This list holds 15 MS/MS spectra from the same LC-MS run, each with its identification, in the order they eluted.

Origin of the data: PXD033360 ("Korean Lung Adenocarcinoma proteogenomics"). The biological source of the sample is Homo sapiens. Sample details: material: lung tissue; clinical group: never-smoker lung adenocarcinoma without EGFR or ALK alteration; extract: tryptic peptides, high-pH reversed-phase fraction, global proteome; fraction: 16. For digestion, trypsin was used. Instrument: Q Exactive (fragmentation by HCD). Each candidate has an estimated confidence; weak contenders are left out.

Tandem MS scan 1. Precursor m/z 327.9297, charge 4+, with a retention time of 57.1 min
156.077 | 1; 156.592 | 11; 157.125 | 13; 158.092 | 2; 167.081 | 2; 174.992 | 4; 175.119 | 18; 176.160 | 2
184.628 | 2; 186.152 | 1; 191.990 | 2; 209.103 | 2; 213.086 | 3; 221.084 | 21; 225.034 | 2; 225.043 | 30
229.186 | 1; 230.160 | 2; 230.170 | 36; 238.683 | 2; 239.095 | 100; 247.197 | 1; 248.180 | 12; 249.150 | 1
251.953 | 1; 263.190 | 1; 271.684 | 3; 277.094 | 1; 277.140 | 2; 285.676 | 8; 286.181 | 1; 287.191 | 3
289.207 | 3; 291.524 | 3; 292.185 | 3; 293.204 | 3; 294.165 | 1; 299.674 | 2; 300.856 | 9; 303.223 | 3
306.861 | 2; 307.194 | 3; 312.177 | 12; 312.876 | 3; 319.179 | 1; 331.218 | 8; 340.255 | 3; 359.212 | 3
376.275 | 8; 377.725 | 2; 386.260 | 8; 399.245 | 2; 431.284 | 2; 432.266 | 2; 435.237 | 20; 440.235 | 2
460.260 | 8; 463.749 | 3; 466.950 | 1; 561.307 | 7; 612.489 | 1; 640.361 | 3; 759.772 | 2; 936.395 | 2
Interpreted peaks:
175.119: y1 +R
312.177: y2 +H
156.592: y2++
440.235: y4 +GA
287.191: b1 +[TMT6plex]-G
386.260: b2 +V
271.684: b3++ +R
377.725: b5++ +DP
435.237: b6++ +D
463.749: b7++ +G
158.092: y1-NH3
294.165: y2-H2O
640.361: b4-NH3
230.170: intact tag
Candidate sequences:
* [TMT6plex]-GVRDPDGAHR | confident

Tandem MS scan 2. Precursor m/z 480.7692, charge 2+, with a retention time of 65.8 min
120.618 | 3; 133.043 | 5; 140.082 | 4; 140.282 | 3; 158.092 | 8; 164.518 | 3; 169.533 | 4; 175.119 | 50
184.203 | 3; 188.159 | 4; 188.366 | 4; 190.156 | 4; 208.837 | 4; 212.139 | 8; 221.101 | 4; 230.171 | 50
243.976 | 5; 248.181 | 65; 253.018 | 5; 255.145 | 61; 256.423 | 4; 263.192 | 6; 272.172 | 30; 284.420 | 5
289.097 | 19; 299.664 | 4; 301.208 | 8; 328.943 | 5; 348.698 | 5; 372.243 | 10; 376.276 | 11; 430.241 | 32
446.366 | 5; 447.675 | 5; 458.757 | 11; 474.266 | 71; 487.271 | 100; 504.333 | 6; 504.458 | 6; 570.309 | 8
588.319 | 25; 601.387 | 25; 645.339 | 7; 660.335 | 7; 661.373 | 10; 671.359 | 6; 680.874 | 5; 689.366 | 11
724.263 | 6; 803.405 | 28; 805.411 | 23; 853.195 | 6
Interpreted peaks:
175.119: y1 +R
272.172: y2 +P
474.266: y4 +TT
660.335: y6 +AD
301.208: b1 +[TMT6plex]-A
372.243: b2 +A
487.271: b3 +D
588.319: b4 +T
689.366: b5 +T
158.092: y1-NH3
255.145: y2-NH3
570.309: b4-H2O
671.359: b5-H2O
661.373: a5
230.171: intact tag
Candidate sequences:
* [TMT6plex]-AADTTPR | confident

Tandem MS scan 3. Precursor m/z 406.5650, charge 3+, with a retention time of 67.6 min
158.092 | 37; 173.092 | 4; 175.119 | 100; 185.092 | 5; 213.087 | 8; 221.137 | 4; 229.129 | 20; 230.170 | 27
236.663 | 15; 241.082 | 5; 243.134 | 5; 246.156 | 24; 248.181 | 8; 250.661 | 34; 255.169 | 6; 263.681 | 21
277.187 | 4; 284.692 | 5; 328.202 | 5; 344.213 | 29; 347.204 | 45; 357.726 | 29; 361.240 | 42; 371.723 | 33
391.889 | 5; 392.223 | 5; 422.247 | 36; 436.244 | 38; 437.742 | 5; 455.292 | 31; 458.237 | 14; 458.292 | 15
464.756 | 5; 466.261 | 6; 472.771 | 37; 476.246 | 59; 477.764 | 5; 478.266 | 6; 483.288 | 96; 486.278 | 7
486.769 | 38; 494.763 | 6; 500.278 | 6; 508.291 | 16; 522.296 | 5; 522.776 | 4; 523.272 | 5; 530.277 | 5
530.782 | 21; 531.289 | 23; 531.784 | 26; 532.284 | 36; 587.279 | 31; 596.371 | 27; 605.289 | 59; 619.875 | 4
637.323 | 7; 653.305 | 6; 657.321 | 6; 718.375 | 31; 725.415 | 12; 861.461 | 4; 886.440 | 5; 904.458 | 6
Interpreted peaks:
175.119: y1 +R
246.156: y2 +A
347.204: y3 +T
476.246: y4 +E
605.289: y5 +E
718.375: y6 +L
437.742: y7++ +R
344.213: b1 +[TMT6plex]-N
250.661: b2++ +R
371.723: b4++ +LE
436.244: b5++ +E
486.769: b6++ +T
158.092: y1-NH3
229.129: y2-NH3
458.237: y4-H2O
587.279: y5-H2O
483.288: b2-NH3
596.371: b3-NH3
725.415: b4-NH3
477.764: b6-H2O++
173.092: internal TA
243.134: internal LE
230.170: intact tag
478.266: b6-H2O++ 13C
Candidate sequences:
* [TMT6plex]-NRLEETAR | confident

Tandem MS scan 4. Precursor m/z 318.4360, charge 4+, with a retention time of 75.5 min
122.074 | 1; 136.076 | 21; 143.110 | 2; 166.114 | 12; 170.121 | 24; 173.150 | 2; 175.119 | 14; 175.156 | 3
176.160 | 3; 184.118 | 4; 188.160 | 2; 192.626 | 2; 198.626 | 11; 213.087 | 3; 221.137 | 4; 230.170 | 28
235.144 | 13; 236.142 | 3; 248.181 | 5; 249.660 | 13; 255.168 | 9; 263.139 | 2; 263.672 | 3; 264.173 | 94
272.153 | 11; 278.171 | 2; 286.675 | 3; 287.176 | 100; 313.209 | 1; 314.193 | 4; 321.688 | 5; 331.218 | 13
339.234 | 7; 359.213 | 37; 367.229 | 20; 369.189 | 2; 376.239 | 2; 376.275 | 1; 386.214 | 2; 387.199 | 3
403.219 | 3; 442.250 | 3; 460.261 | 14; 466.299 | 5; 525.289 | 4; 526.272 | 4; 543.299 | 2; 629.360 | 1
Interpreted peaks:
175.119: y1 +R
331.218: y2 +R
166.114: y2++
543.299: y4 +PD
272.153: y4++
321.688: y5++ +V
403.219: y6++ +Y
367.229: b1 +[TMT6plex]-H
184.118: b1++
466.299: b2 +V
629.360: b3 +Y
313.209: y2-H2O
314.193: y2-NH3
525.289: y4-H2O
526.272: y4-NH3
339.234: a1
369.189: internal PDR
136.076: imm Y
230.170: intact tag
Candidate sequences:
* [TMT6plex]-HVYVPDRR | confident

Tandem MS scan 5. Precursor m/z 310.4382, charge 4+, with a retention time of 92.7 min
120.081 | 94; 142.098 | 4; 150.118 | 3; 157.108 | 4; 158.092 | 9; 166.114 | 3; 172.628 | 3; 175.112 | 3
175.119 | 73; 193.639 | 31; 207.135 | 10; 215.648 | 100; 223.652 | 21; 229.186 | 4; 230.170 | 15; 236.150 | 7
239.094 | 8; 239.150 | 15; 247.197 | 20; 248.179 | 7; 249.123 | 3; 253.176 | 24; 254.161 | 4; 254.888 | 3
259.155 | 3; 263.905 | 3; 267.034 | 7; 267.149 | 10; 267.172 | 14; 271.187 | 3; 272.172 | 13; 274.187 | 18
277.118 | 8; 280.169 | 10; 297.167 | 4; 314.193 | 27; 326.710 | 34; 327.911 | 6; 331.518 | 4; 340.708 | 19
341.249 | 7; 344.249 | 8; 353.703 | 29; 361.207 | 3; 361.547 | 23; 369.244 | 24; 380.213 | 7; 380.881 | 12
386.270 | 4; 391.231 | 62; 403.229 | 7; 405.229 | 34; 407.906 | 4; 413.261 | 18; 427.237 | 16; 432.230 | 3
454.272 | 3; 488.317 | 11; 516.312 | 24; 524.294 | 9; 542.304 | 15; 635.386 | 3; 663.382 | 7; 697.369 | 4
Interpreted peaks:
175.119: y1 +R
166.114: y2++ +R
215.648: y3++ +V
280.169: y4++ +E
353.703: y5++ +F
427.237: y6++ +F
386.270: b1 +[TMT6plex]-R
193.639: b1++
267.172: b2++ +F
340.708: b3++ +F
405.229: b4++ +E
157.108: y1-H2O
158.092: y1-NH3
314.193: y2-NH3
413.261: y3-NH3
207.135: y3-NH3++
542.304: y4-NH3
516.312: b2-NH3
663.382: b3-NH3
249.123: internal FE-CO
277.118: internal FE
120.081: imm F
230.170: intact tag
Candidate sequences:
* [TMT6plex]-RFFEVRR | confident

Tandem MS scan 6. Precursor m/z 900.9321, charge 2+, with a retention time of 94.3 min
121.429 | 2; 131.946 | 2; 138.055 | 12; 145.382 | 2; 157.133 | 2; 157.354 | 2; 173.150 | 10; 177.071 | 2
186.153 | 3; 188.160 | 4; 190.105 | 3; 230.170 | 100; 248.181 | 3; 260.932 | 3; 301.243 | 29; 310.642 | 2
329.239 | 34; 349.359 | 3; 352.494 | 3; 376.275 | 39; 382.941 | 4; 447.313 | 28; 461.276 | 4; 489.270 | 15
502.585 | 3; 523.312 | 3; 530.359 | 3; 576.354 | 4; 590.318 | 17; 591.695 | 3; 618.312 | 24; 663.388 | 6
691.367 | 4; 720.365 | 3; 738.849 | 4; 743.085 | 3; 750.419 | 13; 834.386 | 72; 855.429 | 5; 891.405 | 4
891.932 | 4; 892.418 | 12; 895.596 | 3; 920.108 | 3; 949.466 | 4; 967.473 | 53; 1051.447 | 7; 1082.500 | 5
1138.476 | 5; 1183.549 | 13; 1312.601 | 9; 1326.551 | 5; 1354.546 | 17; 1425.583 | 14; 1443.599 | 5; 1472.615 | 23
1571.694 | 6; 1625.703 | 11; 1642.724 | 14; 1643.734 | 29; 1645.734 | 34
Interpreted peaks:
376.275: y1 +K[TMT6plex]
447.313: y2 +A
576.354: y3 +E
663.388: y4 +S
750.419: y5 +S
967.473: y7 +GC[Carbamidomethyl]
1082.500: y8 +D
1183.549: y9 +T
1312.601: y10 +E
1472.615: y11 +C[Carbamidomethyl]
329.239: b1 +[TMT6plex]-V
489.270: b2 +C[Carbamidomethyl]
618.312: b3 +E
834.386: b5 +TD
891.405: b6 +G
1051.447: b7 +C[Carbamidomethyl]
1138.476: b8 +S
1354.546: b10 +SE
1425.583: b11 +A
949.466: y7-H2O
301.243: a1
461.276: a2
590.318: a3
1326.551: a10
891.932: prec-H2O++
892.418: prec-NH3++
230.170: intact tag
Candidate sequences:
* [TMT6plex]-VC[Carbamidomethyl]ETDGC[Carbamidomethyl]SSEAK[TMT6plex] | confident

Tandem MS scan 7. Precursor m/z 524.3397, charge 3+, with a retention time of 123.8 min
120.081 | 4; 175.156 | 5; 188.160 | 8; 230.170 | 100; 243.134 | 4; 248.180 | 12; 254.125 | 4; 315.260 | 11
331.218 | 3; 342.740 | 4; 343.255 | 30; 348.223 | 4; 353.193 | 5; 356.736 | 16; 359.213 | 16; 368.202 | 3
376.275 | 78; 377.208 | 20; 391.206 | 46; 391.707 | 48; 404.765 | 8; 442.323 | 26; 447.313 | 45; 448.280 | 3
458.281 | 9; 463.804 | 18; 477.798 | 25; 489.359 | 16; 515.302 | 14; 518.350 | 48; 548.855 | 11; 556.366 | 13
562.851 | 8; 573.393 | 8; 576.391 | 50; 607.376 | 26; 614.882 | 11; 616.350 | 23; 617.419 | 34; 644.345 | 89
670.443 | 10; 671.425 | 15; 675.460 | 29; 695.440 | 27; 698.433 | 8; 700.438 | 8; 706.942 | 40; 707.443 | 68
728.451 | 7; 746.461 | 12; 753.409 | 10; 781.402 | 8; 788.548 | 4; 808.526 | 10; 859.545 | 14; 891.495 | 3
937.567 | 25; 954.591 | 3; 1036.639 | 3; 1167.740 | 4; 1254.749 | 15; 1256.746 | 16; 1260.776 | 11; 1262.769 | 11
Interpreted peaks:
376.275: y1 +K[TMT6plex]
447.313: y2 +A
518.350: y3 +A
617.419: y4 +V
746.461: y5 +E
859.545: y6 +L
614.882: y9++ +VNR
343.255: b1 +[TMT6plex]-I
442.323: b2 +V
556.366: b3 +N
356.736: b4++ +R
954.591: b6 +LE
477.798: b6++
562.851: b8++ +VA
728.451: y5-H2O
695.440: b4-NH3
348.223: b4-NH3++
808.526: b5-NH3
404.765: b5-NH3++
937.567: b6-NH3
1036.639: b7-NH3
315.260: a1
230.170: intact tag
Candidate sequences:
* [TMT6plex]-IVNRLEVAAK[TMT6plex] | confident
Likely also present: [TMT6plex]-EVGEHLVSIK[TMT6plex] [z=3] - b2 458.281, y2 489.359, b3 515.302, y3 576.391, b4 644.345, y4 675.460, b5 781.402, y5 788.548

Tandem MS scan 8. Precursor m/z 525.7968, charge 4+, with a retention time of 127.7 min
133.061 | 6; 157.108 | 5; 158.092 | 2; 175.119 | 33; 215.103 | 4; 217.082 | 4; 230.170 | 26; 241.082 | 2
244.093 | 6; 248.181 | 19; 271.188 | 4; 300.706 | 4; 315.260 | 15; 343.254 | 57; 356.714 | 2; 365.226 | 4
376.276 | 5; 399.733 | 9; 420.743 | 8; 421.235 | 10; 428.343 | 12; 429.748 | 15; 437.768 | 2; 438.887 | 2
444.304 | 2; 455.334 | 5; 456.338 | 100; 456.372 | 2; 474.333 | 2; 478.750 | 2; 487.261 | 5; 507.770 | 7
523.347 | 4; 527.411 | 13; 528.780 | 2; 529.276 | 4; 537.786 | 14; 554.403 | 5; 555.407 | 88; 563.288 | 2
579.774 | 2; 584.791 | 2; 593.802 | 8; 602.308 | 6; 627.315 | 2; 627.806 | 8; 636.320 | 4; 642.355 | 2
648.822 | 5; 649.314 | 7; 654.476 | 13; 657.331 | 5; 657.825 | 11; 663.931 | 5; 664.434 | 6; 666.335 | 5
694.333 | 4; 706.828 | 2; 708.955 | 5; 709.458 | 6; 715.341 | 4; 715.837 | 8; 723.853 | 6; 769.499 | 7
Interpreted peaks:
175.119: y1 +R
300.706: y4++ +LRR
365.226: y5++ +E
429.748: y6++ +E
487.261: y7++ +D
537.786: y8++ +T
602.308: y9++ +E
666.335: y10++ +Q
723.853: y11++ +D
343.254: b1 +[TMT6plex]-L
456.338: b2 +L
555.407: b3 +V
654.476: b4 +V
769.499: b5 +D
157.108: y1-H2O
158.092: y1-NH3
356.714: y5-NH3++
420.743: y6-H2O++
421.235: y6-NH3++
478.750: y7-NH3++
528.780: y8-H2O++
529.276: y8-NH3++
657.331: y10-H2O++
657.825: y10-NH3++
715.341: y11-NH3++
315.260: a1
428.343: a2
527.411: a3
215.103: internal VD
217.082: internal TD
244.093: internal DQ
230.170: intact tag
Candidate sequences:
* [TMT6plex]-LLVVDQETDEELRRR | confident

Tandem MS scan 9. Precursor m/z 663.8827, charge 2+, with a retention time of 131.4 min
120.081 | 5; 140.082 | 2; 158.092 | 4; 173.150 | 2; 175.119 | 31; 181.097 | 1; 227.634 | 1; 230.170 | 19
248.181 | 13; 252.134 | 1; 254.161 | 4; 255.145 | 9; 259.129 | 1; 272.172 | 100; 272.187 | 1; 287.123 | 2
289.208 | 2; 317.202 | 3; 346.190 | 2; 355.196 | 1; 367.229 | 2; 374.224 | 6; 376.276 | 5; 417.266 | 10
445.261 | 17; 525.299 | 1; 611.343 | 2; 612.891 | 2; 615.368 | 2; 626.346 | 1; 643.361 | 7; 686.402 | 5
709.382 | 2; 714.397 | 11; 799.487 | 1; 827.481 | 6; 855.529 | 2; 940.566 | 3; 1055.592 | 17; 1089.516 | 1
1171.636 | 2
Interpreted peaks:
175.119: y1 +R
272.172: y2 +P
317.202: b1 +[TMT6plex]-S
374.224: b2 +G
445.261: b3 +A
643.361: b5 +PT
714.397: b6 +A
827.481: b7 +L
940.566: b8 +L
1055.592: b9 +D
158.092: y1-NH3
254.161: y2-H2O
255.145: y2-NH3
289.208: a1
417.266: a3
615.368: a5
686.402: a6
799.487: a7
611.343: internal PTALLD
230.170: intact tag
Candidate sequences:
* [TMT6plex]-SGAPTALLDPR | confident

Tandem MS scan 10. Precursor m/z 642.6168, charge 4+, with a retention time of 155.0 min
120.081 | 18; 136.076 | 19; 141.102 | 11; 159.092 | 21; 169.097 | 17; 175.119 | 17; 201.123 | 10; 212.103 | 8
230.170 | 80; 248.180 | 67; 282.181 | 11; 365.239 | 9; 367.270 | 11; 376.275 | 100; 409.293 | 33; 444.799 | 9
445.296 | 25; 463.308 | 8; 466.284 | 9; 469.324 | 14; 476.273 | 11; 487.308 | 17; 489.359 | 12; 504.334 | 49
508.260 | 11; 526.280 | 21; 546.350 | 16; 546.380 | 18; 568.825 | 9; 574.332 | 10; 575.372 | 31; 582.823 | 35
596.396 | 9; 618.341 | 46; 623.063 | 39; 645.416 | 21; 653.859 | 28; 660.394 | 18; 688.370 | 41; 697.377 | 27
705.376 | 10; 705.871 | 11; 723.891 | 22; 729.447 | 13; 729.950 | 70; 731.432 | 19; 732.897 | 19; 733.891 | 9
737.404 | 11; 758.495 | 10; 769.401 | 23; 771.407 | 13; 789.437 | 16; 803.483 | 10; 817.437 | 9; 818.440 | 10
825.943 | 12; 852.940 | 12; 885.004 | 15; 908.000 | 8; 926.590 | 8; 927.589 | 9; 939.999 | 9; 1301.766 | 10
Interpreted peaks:
376.275: y1 +K[TMT6plex]
463.308: y2 +S
526.280: b7++
582.823: b8++ +L
618.341: b9++ +A
653.859: b10++ +A
697.377: b11++ +S
732.897: b12++ +A
789.437: b13++ +L
445.296: y2-H2O
645.416: y4-CH4SO
758.495: y5-CH4SO
926.590: y7-CH4SO
688.370: b11-H2O++
723.891: b12-H2O++
282.181: internal ALP
136.076: imm Y
230.170: intact tag
927.589: y7-CH4SO 13C
Candidate sequences:
* [TMT6plex]-RYAIC[Carbamidomethyl]SALAASALPALVM[Oxidation]SK[TMT6plex] | fairly confident
Likely also present: [TMT6plex]-M[Oxidation]VLAAAGGVEHQQLLDLAQK[TMT6plex] [z=4] - b2 476.273, y2 504.334, y3 575.372, b4 660.394, b5 731.432, y5 803.483

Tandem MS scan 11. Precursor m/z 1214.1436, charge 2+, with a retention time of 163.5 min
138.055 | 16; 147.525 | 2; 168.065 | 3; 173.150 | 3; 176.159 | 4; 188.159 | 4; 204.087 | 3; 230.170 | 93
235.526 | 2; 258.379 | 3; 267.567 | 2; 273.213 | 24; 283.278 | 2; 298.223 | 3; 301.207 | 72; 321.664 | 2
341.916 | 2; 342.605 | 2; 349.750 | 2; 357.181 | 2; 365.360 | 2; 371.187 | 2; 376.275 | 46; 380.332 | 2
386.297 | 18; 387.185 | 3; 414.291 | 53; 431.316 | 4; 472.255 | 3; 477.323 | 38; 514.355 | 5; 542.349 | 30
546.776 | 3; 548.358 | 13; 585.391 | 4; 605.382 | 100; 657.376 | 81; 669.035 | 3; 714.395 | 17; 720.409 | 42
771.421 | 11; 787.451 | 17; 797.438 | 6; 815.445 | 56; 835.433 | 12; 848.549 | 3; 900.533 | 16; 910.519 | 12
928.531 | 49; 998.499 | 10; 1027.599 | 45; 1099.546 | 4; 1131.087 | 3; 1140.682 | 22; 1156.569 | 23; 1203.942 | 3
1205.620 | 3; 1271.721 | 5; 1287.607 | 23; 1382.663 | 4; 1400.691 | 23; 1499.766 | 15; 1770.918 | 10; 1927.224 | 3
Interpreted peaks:
376.275: y1 +K[TMT6plex]
477.323: y2 +T
548.358: y3 +A
605.382: y4 +G
720.409: y5 +D
835.433: y6 +D
998.499: y7 +Y
1099.546: y8 +T
1156.569: y9 +G
1287.607: y10 +M
1400.691: y11 +L
1499.766: y12 +V
1770.918: y15 +GTI
301.207: b1 +[TMT6plex]-A
414.291: b2 +I
542.349: b3 +Q
657.376: b4 +D
714.395: b5 +G
815.445: b6 +T
928.531: b7 +I
1027.599: b8 +V
1140.682: b9 +L
1271.721: b10 +M
797.438: b6-H2O
910.519: b7-H2O
273.213: a1
386.297: a2
514.355: a3
787.451: a6
900.533: a7
387.185: internal DGTI
230.170: intact tag
Candidate sequences:
* [TMT6plex]-AIQDGTIVLMGTYDDGATK[TMT6plex] | confident

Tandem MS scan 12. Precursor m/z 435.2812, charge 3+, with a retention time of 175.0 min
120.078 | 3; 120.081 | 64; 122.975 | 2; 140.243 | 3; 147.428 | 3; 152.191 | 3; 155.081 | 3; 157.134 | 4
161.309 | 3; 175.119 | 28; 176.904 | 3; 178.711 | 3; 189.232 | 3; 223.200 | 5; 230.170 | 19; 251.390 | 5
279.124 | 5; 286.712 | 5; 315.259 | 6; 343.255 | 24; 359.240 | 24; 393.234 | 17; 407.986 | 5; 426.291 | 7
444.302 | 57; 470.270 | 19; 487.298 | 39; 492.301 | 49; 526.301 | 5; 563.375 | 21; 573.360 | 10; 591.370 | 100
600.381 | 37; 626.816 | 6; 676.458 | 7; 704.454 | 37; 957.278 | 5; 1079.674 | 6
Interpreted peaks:
175.119: y1 +R
359.240: y3 +AI
487.298: y4 +Q
600.381: y5 +L
343.255: b1 +[TMT6plex]-I
444.302: b2 +T
591.370: b3 +F
704.454: b4 +L
470.270: y4-NH3
426.291: b2-H2O
573.360: b3-H2O
315.259: a1
563.375: a3
676.458: a4
120.081: imm F
230.170: intact tag
Candidate sequences:
* [TMT6plex]-ITFLLQAIR | confident

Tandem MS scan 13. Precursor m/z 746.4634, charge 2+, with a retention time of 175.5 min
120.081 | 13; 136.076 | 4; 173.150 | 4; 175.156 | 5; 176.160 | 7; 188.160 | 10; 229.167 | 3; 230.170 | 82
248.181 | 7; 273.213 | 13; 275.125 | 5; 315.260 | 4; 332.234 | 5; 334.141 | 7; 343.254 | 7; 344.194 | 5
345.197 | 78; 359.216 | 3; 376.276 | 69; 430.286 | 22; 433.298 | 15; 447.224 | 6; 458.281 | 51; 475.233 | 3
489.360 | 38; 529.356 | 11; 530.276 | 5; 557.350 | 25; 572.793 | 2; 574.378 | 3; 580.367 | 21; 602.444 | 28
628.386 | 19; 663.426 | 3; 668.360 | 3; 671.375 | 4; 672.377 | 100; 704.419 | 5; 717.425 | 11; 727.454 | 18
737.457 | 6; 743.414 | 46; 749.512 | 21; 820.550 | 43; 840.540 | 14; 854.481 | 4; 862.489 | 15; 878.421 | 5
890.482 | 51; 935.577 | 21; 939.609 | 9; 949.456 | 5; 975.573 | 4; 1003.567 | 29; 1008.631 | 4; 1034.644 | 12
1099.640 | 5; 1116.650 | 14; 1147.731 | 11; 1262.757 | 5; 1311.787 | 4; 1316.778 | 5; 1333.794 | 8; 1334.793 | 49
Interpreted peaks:
376.276: y1 +K[TMT6plex]
489.360: y2 +L
602.444: y3 +L
749.512: y4 +F
820.550: y5 +A
935.577: y6 +D
1034.644: y7 +V
1147.731: y8 +L
345.197: b1 +[TMT6plex]-D
458.281: b2 +L
557.350: b3 +V
672.377: b4 +D
743.414: b5 +A
890.482: b6 +F
1003.567: b7 +L
1116.650: b8 +L
430.286: a2
529.356: a3
862.489: a6
975.573: a7
737.457: prec-H2O++
334.141: internal DAF
447.224: internal DAFL
120.081: imm F
230.170: intact tag
Candidate sequences:
* [TMT6plex]-DLVDAFLLK[TMT6plex] | confident

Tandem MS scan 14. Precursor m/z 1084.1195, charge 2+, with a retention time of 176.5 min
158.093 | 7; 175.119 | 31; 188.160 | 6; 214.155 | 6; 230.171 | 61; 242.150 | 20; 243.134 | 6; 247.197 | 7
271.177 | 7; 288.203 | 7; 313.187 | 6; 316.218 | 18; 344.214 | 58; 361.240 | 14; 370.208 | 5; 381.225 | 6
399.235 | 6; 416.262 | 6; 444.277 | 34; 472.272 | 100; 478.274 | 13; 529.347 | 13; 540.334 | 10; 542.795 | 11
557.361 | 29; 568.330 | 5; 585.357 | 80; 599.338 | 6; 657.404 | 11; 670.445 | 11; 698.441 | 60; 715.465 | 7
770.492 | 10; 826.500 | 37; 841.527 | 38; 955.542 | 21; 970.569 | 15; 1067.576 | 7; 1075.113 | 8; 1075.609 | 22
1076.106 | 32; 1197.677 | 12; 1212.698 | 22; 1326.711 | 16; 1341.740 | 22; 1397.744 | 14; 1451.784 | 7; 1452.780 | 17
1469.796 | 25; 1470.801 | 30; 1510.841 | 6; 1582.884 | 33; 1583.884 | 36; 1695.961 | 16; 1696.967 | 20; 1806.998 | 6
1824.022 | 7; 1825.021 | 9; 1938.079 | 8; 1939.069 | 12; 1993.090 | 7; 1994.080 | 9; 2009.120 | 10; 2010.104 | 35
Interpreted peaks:
175.119: y1 +R
288.203: y2 +L
416.262: y3 +Q
529.347: y4 +L
657.404: y5 +Q
770.492: y6 +L
841.527: y7 +A
970.569: y8 +E
1212.698: y10 +EL
1341.740: y11 +E
1469.796: y12 +Q
1582.884: y13 +L
1695.961: y14 +L
1824.022: y15 +Q
344.214: b1 +[TMT6plex]-N
472.272: b2 +Q
585.357: b3 +L
698.441: b4 +L
826.500: b5 +Q
955.542: b6 +E
1197.677: b8 +EL
1326.711: b9 +E
1397.744: b10 +A
1510.841: b11 +L
158.093: y1-NH3
271.177: y2-NH3
399.235: y3-NH3
1451.784: y12-H2O
1452.780: y12-NH3
1806.998: y15-NH3
568.330: b3-NH3
316.218: a1
444.277: a2
557.361: a3
670.445: a4
1075.113: prec-H2O++
1075.609: prec-NH3++
214.155: internal QL-CO
242.150: internal QL
243.134: internal EL
313.187: internal ALQ
370.208: internal QLQ
230.171: intact tag
1076.106: prec-NH3++ 13C
1470.801: y12 13C
1583.884: y13 13C
1696.967: y14 13C
1825.021: y15 13C
Candidate sequences:
* [TMT6plex]-NQLLQEELEALQLQLR | confident

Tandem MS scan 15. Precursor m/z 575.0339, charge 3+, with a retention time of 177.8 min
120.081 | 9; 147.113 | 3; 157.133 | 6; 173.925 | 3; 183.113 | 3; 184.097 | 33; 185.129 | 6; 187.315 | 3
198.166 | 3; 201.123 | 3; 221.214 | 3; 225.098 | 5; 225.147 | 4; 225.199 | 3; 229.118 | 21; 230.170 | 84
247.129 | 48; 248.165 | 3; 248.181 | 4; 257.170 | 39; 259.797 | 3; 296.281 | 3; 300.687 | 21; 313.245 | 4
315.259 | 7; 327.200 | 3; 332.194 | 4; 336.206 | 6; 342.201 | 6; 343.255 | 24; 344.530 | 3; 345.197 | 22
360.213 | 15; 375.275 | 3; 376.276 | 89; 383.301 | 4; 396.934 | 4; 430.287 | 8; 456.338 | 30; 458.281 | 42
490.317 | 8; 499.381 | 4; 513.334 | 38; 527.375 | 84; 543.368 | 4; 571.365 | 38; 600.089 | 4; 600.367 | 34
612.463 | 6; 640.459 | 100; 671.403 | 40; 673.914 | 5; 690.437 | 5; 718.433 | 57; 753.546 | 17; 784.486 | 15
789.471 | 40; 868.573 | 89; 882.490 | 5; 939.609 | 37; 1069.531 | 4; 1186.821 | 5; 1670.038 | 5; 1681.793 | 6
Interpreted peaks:
376.276: y1 +K[TMT6plex]
513.334: y2 +H
257.170: y2++
600.367: y3 +S
300.687: y3++
671.403: y4 +A
336.206: y4++
784.486: y5 +L
343.255: b1 +[TMT6plex]-L
456.338: b2 +L
527.375: b3 +A
640.459: b4 +L
753.546: b5 +L
868.573: b6 +D
939.609: b7 +A
327.200: y4-H2O++
315.259: a1
499.381: a3
612.463: a4
157.133: internal LA-CO
185.129: internal LA
201.123: internal LD-CO
225.098: internal SH
229.118: internal LD
342.201: internal LLD
230.170: intact tag
Candidate sequences:
* [TMT6plex]-LLALLDALASHK[TMT6plex] | confident